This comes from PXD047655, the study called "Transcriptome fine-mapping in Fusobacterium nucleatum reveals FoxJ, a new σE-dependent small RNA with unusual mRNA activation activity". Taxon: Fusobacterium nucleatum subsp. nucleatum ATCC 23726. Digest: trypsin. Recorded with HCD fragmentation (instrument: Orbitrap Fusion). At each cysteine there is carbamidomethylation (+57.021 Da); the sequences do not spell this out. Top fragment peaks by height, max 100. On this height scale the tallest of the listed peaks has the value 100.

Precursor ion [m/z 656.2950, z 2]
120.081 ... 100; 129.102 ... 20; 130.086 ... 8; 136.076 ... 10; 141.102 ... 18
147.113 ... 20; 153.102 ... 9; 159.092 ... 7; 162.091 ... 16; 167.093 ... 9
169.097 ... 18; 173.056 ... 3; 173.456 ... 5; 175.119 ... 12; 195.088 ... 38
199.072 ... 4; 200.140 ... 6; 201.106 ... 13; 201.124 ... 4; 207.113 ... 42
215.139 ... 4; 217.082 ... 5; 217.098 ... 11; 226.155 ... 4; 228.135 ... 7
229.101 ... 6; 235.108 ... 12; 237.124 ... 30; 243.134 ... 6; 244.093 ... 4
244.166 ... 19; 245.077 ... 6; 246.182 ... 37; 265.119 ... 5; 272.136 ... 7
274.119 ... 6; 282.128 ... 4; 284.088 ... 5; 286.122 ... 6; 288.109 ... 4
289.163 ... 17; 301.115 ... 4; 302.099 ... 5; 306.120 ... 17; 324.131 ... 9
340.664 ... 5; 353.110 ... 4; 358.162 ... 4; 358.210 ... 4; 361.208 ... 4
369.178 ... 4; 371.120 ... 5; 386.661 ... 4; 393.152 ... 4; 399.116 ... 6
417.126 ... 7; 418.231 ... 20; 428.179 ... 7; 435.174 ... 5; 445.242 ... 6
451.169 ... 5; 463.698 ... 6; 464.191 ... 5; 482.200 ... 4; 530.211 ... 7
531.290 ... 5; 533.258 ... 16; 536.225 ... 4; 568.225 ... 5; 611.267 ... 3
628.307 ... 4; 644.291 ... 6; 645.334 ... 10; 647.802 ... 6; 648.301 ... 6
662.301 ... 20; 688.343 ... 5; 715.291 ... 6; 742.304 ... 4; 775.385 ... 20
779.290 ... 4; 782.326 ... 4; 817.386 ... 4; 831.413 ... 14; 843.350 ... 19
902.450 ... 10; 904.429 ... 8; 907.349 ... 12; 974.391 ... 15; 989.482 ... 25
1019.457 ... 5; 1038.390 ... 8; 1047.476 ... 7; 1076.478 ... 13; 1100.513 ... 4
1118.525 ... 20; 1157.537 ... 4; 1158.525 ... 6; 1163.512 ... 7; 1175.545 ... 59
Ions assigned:
- 147.113: y1+ +K
- 244.166: y2+ +P
- 358.210: y3+ +N
- 445.242: y4+ +S
- 688.343: y6+ +GW
- 817.386: y7+ +E
- 1047.476: y9+ +TE
- 265.119: b2+ +TY
- 129.102: y1-H2O+
- 130.086: y1-NH3+
- 226.155: y2-H2O+
- 237.124: a2+
- 136.076: imm. Y
- 159.092: imm. W
Plausible peptides:
#1 TYTEEGWSNPK | 0.90
Modifications: none
Molecular formula: C58H82N14O21
Mass error: -1.9 ppm
Intensity explained: 14%
Order not shown by the fragments: T1-Y2, T3-E4, G6-W7
Looks chimeric with: HGESAWNLENR/2 at m/z 656.80, with y1+ 175.119, b2+ 195.088, y2+ 289.163, b3+ 324.131, b5+ 482.200, y4+ 531.290, y5+ 645.334, b7+ 782.326, y6+ 831.413, y7+ 902.450, y8+ 989.482, y9+ 1118.525, y10+ 1175.545